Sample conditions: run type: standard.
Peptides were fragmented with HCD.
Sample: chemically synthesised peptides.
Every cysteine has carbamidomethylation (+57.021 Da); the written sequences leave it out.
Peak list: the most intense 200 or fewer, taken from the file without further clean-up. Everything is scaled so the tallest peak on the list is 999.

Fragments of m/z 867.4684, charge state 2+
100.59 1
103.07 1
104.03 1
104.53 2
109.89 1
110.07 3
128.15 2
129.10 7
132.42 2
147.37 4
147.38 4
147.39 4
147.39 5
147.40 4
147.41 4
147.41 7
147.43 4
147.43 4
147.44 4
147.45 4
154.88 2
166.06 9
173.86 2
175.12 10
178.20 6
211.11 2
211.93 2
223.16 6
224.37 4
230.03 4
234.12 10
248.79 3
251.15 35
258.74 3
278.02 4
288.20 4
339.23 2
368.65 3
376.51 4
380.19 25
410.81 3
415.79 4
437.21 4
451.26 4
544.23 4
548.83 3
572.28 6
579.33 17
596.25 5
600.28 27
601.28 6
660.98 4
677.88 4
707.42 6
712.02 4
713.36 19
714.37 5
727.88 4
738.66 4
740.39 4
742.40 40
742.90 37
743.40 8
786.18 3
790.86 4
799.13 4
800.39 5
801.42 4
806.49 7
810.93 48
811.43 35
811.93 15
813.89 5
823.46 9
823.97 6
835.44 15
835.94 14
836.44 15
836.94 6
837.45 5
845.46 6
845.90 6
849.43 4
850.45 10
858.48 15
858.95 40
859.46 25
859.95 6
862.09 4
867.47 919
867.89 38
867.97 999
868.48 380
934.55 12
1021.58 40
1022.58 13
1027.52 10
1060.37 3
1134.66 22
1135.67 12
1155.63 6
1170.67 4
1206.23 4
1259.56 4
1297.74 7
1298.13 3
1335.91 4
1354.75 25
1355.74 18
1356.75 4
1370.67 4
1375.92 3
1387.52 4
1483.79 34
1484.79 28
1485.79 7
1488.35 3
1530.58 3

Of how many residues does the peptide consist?
It has 15 residues.

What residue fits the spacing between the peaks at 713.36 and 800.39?
The residue matching the gap of 87.03 is serine (S), residue mass 87.03.

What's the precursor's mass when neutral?
Computed: 1732.922 Da. Method: (m/z − 1.00728) × 2.

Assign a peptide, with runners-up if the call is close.
IHEGYISQVKGAYLR
P(correct): 99%
Close rivals: nothing close

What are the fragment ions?
H immonium: 110.07
y(1): 175.12
a(2): 223.16
b(2): 251.15
y(2): 288.20
b(3): 380.19
b(4): 437.21
y(3): 451.26
a(5): 572.28
y(5): 579.33
b(5): 600.28
b(5) M+1: 601.28
y(12)^2: 677.88
y(6): 707.42
b(6): 713.36
b(6) M+1: 714.37
y(13)^2: 742.40
y(13)^2 M+1: 742.90
y(13)^2 M+2: 743.40
b(7): 800.39
y(7): 806.49
y(14)^2: 810.93
y(14)^2 M+1: 811.43
y(14)^2 M+2: 811.93
parent-NH3^2: 858.95
parent-NH3^2 M+1: 859.46
parent-NH3^2 M+2: 859.95
parent^2: 867.47
parent^2 M+1: 867.97
parent^2 M+2: 868.48
y(8): 934.55
y(9): 1021.58
y(9) M+1: 1022.58
b(9): 1027.52
y(10): 1134.66
b(10): 1155.63
y(12): 1354.75
y(12) M+1: 1355.74
y(12) M+2: 1356.75
y(13): 1483.79
y(13) M+1: 1484.79
y(13) M+2: 1485.79

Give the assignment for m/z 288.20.
That peak, m/z 288.20, is y(2): the last 2 residues (LR), charge 1+.

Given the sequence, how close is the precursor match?
The computed m/z is 867.4703; the error is therefore -2.2 ppm.

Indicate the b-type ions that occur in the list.
b2, b3, b4, b5, b6, b7, b9 and b10.

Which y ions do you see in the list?
y1, y2, y3, y5, y6, y7, y8, y9, y10, y12, y13 and y14.